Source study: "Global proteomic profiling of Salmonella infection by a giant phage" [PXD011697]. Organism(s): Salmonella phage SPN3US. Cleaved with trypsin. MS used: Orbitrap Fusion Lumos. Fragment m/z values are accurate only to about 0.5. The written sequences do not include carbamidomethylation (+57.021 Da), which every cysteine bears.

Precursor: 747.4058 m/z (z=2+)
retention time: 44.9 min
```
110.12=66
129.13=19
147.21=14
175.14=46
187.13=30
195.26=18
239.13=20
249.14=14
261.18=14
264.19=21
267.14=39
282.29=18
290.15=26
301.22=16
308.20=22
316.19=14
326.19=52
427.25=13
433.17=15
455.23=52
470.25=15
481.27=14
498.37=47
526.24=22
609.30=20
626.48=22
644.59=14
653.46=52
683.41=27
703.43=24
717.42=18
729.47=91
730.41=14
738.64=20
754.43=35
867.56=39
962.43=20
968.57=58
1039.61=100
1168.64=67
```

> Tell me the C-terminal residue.
Arginine, symbol R.

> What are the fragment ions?
m/z 175.14: y1 +R
m/z 498.37: y4 +PLL
m/z 626.48: y5 +Q
m/z 754.43: y6 +Q
m/z 867.56: y7 +L
m/z 968.57: y8 +T
m/z 1039.61: y9 +A
m/z 1168.64: y10 +E
m/z 653.46: y11^2 +H
m/z 326.19: b3 +STH
m/z 455.23: b4 +E
m/z 526.24: b5 +A
m/z 481.27: y4-NH3
m/z 644.59: y11-H2O^2
m/z 308.20: b3-H2O
m/z 609.30: b6-H2O
m/z 427.25: a4
m/z 738.64: precursor-H2O^2
m/z 110.12: immonium H

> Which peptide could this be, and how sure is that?
- STHEATLQQPLLR - 99%